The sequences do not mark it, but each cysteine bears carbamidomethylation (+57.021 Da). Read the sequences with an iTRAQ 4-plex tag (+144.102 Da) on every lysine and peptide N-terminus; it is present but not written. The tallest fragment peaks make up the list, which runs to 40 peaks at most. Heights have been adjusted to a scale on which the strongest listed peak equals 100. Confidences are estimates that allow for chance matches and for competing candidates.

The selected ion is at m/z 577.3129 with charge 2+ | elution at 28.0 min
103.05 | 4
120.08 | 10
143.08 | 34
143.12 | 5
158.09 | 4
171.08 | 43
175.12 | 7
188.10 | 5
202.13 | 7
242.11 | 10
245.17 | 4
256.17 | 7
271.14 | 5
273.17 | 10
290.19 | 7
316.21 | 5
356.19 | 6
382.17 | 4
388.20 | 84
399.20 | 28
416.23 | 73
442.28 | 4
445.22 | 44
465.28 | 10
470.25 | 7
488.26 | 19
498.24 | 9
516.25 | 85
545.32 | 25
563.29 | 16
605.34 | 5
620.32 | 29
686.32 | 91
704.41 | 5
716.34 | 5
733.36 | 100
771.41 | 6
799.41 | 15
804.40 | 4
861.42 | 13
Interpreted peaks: 158.09 [y1-17], 175.12 [y1], 202.13 [b1], 442.28 [y4], 545.32 [precursor-64^2], 605.34 [y5], 704.41 [y6]
Top hit: GM[Oxidation]TVYGLPR, 90%
Modified residues: oxidation on M2 | Molecular formula: C48[13C]3H84N13[15N]O14S | Explained intensity: 7% | Backbone bonds with an ion: 5 of 8 | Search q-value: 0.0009 | Protein's organism: Homo sapiens

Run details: Sample from Homo sapiens. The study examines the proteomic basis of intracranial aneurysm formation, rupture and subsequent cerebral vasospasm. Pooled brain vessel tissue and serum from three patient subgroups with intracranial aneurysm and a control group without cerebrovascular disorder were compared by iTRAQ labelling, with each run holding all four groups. Sample conditions: material: brain vessel tissue; groups in itraq mix: control and three intracranial aneurysm subgroups (pooled). Digestion was done with trypsin. Instrument: LTQ Orbitrap (fragmentation by HCD).